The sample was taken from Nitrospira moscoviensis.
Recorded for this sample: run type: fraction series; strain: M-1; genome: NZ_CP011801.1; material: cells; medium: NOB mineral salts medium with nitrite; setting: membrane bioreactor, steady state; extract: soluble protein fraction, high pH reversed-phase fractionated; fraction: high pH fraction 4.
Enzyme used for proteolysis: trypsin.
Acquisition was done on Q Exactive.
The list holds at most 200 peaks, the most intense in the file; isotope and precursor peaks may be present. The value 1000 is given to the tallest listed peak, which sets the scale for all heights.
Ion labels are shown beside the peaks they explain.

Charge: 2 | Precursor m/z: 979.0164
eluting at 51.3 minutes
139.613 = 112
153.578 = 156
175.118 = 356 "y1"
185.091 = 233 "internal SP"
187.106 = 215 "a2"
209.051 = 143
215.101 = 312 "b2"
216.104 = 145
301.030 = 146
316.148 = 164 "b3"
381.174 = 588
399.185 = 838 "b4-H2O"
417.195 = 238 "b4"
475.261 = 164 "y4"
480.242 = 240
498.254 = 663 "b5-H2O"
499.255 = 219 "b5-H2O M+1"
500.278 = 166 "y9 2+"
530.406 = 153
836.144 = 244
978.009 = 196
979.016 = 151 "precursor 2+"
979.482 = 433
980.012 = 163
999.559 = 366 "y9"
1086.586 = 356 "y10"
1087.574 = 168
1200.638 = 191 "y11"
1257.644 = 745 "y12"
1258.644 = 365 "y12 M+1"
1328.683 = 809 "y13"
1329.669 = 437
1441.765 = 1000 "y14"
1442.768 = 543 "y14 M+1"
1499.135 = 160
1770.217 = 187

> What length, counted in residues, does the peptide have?
19 residues in total.

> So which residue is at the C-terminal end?
Arginine, symbol R.

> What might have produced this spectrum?
DVTTVIAGNSPGKLETAQR (prob. 0.99)

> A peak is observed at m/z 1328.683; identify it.
For m/z 1328.683, the assignment is y13: the last 13 residues (AGNSPGKLETAQR), charge 1+.